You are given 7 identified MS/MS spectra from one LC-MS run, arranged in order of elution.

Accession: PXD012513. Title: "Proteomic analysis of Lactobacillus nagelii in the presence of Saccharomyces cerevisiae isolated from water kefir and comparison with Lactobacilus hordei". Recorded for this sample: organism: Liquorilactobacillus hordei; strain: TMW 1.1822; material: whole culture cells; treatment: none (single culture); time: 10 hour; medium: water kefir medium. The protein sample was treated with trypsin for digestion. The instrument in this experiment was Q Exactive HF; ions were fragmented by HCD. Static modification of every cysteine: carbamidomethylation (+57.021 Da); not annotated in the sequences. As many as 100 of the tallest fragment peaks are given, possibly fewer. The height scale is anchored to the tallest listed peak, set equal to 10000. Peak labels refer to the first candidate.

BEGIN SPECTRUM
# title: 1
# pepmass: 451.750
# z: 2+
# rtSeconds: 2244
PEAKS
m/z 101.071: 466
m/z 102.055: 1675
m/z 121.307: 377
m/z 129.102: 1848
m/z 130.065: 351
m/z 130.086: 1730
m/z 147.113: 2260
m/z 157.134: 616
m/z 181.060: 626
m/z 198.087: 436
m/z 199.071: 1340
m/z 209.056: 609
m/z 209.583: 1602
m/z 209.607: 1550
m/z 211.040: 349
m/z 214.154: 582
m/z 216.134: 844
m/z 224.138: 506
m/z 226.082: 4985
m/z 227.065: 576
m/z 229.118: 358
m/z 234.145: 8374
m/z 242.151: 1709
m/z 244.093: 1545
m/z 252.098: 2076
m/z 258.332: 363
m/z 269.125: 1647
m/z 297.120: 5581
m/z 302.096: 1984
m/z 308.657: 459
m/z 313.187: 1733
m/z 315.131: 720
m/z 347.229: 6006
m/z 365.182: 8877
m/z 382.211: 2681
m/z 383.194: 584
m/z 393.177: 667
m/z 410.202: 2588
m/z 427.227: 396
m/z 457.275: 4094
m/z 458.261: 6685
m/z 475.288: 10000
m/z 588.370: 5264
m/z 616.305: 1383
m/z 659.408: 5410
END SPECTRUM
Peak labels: imm. Q = 101.07, a1 = 102.06, y1-18 = 129.10, y1-17 = 130.09, y1 = 147.11, internal IQ-28 = 214.15, y2-18 = 216.13, b2-18 = 226.08, b2-17 = 227.07, y2 = 234.15, internal IQ = 242.15, b2 = 244.09, b3-18 = 297.12, internal AIQ = 313.19, b3 = 315.13, y3 = 347.23, b4-18 = 410.20, internal NAIQ = 427.23, y4-18 = 457.28, y4-17 = 458.26, y4 = 475.29, y5 = 588.37, y6 = 659.41
Top candidate: ENAIQISK, near certain

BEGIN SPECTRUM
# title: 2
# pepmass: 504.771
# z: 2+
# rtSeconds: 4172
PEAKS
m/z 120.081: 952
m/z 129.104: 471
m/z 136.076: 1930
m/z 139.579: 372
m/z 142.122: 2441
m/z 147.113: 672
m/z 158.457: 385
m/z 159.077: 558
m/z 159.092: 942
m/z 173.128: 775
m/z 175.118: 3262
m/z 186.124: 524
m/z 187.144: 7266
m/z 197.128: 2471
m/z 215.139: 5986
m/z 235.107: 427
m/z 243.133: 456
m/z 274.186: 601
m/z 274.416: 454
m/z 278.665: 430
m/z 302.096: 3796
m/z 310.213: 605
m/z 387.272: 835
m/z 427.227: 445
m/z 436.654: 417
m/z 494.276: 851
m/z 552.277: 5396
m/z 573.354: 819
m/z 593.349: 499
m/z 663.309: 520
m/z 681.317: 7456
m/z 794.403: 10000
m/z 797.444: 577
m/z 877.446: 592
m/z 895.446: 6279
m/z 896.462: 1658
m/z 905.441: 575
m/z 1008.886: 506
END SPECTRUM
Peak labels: imm. F = 120.08, y1 = 175.12, a2 = 187.14, b2-18 = 197.13, b2 = 215.14, internal IE = 243.13, b3-18 = 310.21, y4 = 552.28, y5-18 = 663.31, y5 = 681.32, y6 = 794.40, y7-18 = 877.45, y7 = 895.45
Top candidate: ITIETFER, near certain

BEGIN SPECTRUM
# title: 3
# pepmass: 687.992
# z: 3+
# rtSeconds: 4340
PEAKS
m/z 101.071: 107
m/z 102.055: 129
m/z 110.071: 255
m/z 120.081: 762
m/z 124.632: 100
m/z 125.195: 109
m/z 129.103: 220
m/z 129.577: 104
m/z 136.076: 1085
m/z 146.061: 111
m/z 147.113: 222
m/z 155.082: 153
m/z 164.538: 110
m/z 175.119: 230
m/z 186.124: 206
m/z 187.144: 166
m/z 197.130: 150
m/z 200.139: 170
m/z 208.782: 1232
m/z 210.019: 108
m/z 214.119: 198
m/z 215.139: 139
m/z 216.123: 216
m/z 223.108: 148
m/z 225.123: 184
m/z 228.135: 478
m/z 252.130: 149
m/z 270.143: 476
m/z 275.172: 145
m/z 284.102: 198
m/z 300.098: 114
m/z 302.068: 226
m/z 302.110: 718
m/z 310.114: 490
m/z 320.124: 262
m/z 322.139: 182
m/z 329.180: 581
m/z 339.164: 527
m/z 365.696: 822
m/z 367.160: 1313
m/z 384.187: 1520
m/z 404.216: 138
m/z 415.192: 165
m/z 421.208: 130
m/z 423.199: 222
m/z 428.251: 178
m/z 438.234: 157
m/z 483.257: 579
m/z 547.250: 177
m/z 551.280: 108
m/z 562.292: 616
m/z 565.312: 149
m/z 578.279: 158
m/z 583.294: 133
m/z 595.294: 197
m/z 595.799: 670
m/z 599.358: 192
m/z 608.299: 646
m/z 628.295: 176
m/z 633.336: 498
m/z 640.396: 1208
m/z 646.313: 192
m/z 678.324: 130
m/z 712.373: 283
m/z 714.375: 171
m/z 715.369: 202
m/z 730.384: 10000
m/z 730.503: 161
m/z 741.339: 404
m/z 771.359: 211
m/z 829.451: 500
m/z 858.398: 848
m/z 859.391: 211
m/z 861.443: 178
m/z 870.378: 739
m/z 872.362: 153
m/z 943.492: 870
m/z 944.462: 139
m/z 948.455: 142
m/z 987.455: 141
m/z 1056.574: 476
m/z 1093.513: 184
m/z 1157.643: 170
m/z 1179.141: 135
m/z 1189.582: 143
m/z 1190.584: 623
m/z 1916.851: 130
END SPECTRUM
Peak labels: imm. Q = 101.07, imm. E = 102.06, imm. H = 110.07, imm. F = 120.08, y1-18 = 129.10, y2-17^2 = 129.58, imm. Y = 136.08, y1 = 147.11, y2 = 275.17, y3 = 404.22, y4 = 551.28, b5 = 565.31, y5 = 608.30, b12^2 = 646.31, b6 = 712.37, y6 = 771.36, y7 = 858.40, b8-18 = 944.46
Top candidate: VSQHIFSYNGASYGFEQK, very likely

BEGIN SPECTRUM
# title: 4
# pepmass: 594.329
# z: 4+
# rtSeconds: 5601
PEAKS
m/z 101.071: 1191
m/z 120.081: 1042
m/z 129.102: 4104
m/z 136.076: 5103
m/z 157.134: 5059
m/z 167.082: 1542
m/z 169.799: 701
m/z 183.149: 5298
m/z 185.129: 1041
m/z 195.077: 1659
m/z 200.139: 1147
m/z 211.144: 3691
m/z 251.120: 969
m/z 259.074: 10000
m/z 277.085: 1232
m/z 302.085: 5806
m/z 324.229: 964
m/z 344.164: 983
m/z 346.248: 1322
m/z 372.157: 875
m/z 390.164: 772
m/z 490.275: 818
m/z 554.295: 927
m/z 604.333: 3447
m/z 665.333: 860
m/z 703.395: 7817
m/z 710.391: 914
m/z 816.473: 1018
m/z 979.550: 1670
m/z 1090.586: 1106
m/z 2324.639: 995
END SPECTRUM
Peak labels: imm. Q = 101.07, y1-18 = 129.10, imm. Y = 136.08, internal LP-28 = 183.15, internal AK = 200.14, internal LP = 211.14, b2-18 = 259.07, b2 = 277.09, internal LPI = 324.23, y3 = 346.25, b3-18 = 372.16, b3 = 390.16, y8^2 = 490.28, y9^2 = 554.30, y5 = 604.33, y6 = 703.40, y7 = 816.47, y8 = 979.55, y9-17 = 1090.59
Top candidate: EM(ox)LPIIDKPTIQYIVEEAKK, very likely

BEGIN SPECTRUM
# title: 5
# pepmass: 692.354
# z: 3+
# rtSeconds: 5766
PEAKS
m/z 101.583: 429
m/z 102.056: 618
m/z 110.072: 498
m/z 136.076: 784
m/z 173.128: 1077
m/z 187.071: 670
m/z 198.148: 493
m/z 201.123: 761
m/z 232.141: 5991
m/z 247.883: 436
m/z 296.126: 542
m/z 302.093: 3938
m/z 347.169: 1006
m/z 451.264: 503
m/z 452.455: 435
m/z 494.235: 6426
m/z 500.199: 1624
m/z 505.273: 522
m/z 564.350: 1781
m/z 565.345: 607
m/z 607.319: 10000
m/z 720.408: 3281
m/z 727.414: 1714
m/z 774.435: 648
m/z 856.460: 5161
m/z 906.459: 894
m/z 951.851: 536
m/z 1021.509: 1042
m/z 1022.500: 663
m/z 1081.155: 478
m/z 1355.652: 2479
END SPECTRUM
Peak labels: imm. E = 102.06, imm. H = 110.07, imm. Y = 136.08, a2 = 173.13, internal GE = 187.07, b2 = 201.12, y2 = 232.14, y3 = 347.17, b4 = 451.26, y4 = 494.24, internal PTDGE = 500.20, b5 = 564.35, y5 = 607.32, y6 = 720.41, b6 = 727.41, b7 = 856.46, y8 = 906.46, y9 = 1021.51, b12 = 1355.65
Top candidate: SIIHLYEPTDGEIIFDGR, near certain

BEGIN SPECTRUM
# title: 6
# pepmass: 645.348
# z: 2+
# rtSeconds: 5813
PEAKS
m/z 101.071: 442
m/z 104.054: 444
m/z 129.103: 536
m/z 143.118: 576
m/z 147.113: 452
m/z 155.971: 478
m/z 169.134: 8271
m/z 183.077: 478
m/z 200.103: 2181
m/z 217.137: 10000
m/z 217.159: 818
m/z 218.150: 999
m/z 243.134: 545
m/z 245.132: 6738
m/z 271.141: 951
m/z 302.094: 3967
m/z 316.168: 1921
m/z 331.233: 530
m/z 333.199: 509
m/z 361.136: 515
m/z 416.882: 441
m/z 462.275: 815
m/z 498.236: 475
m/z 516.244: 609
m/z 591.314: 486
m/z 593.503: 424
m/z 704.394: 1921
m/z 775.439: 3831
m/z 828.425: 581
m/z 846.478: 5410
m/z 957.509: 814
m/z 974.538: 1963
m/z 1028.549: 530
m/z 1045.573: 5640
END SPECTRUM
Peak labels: imm. Q = 101.07, imm. M = 104.05, y1-18 = 129.10, y1 = 147.11, internal AQ = 200.10, a2 = 217.14, y2 = 218.15, internal LE = 243.13, b2 = 245.13, internal AQA = 271.14, b3 = 316.17, y3 = 331.23, y4 = 462.28, b5-17 = 498.24, y5 = 591.31, y6 = 704.39, y7 = 775.44, b8 = 828.43, y8 = 846.48, y9-17 = 957.51, y9 = 974.54, y10-17 = 1028.55, y10 = 1045.57
Top candidate: LMAQAALEMIAK, near certain

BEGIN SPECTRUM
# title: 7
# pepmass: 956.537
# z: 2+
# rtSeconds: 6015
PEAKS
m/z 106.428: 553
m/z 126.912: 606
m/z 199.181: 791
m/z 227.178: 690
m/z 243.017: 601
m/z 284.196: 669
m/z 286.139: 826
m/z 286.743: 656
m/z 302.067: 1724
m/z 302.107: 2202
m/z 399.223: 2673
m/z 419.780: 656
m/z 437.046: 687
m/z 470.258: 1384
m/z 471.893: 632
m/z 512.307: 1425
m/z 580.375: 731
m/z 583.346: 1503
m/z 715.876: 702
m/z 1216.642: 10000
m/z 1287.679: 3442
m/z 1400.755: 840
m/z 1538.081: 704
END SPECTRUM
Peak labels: a2 = 199.18, b2 = 227.18, internal GLL = 284.20, internal IDG = 286.14, b4 = 399.22, b5 = 512.31, y12 = 1216.64, y13 = 1287.68, y14 = 1400.76
Top candidate: LIDGLLAPESGEITVSGIK, very likely